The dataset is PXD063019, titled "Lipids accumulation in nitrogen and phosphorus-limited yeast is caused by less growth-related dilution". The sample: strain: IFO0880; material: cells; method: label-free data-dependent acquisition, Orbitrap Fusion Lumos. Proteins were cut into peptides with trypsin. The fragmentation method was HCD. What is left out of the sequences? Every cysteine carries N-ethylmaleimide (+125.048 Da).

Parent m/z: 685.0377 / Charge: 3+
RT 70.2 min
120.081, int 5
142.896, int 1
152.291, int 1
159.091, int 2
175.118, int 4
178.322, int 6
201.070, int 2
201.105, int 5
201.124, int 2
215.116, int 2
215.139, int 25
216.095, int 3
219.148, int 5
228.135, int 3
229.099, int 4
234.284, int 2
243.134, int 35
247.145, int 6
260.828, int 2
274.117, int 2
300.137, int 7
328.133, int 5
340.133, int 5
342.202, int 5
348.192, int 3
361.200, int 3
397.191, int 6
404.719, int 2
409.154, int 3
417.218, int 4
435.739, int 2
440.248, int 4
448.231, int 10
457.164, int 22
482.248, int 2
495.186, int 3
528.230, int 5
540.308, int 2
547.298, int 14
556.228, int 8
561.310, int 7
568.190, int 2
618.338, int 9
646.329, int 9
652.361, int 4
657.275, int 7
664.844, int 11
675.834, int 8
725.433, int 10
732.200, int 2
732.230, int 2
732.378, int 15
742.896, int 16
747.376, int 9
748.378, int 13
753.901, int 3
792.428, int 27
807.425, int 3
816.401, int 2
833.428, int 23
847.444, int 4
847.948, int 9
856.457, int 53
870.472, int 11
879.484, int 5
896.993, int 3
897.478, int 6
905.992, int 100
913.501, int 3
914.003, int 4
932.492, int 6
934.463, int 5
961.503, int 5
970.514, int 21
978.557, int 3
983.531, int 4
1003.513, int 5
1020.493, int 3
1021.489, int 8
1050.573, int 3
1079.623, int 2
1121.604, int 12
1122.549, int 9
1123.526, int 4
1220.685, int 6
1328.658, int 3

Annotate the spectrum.
Imm-W 159.091, y1 175.118, PM-CO internal 201.105, VT internal 201.124, a2 215.139, VQ internal 228.135, PM internal 229.099, b2 243.134, SW internal 274.117, PMA internal 300.137, b3 342.202, y2 361.200, PPMA internal 397.191, y7^2+ 417.218, y3 448.231, y4 547.298, b10^2+ 561.310, y5 618.338, b12-H2O^2+ 652.361, y12^2+ 664.844, b6 725.433, y6 732.378, y13^2+ 742.896, b14^2+ 753.901, y14^2+ 792.428, y7-NH3 816.401, y7 833.428, y15-H2O^2+ 847.444, y15-NH3^2+ 847.948, y15^2+ 856.457, y16-H2O^2+ 896.993, y16-NH3^2+ 897.478, y16^2+ 905.992, y8 932.492, y17-H2O^2+ 961.503, y17^2+ 970.514, b9 1050.573, b10 1121.604, b11 1220.685

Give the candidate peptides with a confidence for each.
- LEVQVRPPMAVTNAVSWR (confidence 99%)
Probably mixed in: VFTSWTGGGAAASR (2+, m/z 684.34): b2 247.145, b3 348.192, y8 646.329, y9 747.376, y11 1020.493